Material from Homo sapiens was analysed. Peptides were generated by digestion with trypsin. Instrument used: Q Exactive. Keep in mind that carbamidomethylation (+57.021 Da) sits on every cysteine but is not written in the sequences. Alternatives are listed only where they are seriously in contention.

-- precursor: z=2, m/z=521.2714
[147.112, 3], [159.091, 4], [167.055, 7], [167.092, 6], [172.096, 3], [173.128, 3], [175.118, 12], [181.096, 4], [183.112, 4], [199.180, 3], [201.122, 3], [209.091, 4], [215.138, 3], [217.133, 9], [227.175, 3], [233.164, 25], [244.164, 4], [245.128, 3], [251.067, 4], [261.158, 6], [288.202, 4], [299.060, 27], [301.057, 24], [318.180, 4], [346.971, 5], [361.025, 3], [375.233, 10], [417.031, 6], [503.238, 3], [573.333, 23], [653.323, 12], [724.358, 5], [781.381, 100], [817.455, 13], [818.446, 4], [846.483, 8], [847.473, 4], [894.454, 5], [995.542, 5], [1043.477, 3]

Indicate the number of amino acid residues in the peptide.
9 residues long.

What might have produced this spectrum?
FLGAYDSIR
Posterior probability: 0.99

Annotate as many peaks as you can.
{"int. SI-CO": 173.128, "y1": 175.118, "int. SI-H2O": 183.112, "int. SI": 201.122, "a2": 233.164, "b2": 261.158, "y2": 288.202, "b3": 318.180, "y3": 375.233, "y5": 653.323, "y6": 724.358, "y7": 781.381}

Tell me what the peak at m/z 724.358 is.
That peak, m/z 724.358, is y6: the last 6 residues (AYDSIR), charge 1+.

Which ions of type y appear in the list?
y1, y2, y3, y5, y6 and y7.